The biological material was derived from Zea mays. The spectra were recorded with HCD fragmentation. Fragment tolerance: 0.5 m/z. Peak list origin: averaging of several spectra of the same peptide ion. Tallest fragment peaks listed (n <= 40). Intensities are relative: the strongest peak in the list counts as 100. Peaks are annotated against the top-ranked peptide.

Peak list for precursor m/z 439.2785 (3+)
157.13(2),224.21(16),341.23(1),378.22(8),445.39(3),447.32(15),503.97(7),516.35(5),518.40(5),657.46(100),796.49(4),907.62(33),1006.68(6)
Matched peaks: y1-H2O 157.13, y8-H2O 2+ 445.39, y9 2+ 503.97, y6 657.46, y8 907.62, y9 1006.68
Rank 1: LVPVIHAANIIR (strong)
PTMs: none
Order not fixed by the main ion series: L1-P3, I5-H6, A7-R12